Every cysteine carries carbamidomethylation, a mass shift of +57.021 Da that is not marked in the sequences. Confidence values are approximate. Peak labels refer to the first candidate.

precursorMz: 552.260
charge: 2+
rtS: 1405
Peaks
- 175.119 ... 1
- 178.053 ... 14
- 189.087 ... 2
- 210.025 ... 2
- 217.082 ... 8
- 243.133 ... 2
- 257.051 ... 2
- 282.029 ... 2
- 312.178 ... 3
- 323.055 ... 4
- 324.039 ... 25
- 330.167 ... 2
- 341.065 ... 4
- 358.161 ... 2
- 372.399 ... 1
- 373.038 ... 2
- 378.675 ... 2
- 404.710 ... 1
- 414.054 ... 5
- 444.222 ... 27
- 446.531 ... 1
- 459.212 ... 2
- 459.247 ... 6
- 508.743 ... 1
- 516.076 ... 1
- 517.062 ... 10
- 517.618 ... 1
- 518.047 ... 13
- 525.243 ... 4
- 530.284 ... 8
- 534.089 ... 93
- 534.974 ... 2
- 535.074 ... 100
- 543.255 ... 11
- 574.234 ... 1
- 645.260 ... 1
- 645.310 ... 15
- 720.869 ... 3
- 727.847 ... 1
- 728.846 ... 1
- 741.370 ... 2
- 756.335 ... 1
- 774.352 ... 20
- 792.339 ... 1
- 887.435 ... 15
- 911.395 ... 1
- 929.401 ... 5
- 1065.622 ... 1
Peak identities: y1 +R (175.119), y2 +H (312.178), y3 +F (459.247), y4 +A (530.284), y5 +D (645.310), y6 +E (774.352), y7 +L (887.435), y7++ (444.222), y8++ +E (508.743), b2 +SE (217.082), b3 +L (330.167), b4 +E (459.212), b5 +D (574.234), b7 +AF (792.339), b8 +H (929.401), y6-H2O++ (378.675), b8-H2O (911.395), a2 (189.087), precursor-H2O++ (543.255), internal-LED (358.161)
Proposed sequence: SELEDAFHR (very strong, 99%)
Modified residues: none
Chemical formula: C47H70N14O17
Intensity explained: 31%
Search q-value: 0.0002
From protein: Pyruvate carboxylase (pycA, A0A0H3JRU9)
Residues: 178-186
Precursor neutral mass: 1102.505 Da

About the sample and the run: The biological material was derived from Staphylococcus aureus. Live cells labelled with biotinylated probes (2 µM) or DMSO, lysed in RIPA, streptavidin enrichment, on-bead trypsin digestion, C18 cleanup; nanoLC C18 60 min gradient, Orbitrap Exploris 480 DDA Top20; Proteome Discoverer 2.5. Sample conditions: strain: USA300 JE2; material: cells; medium: tryptic soy agar with 100 mM MgCl2; time: 24 h growth; extract: streptavidin enrichment of probe-labelled proteins. Digestion enzyme: trypsin. The peptide ions were fragmented by CID.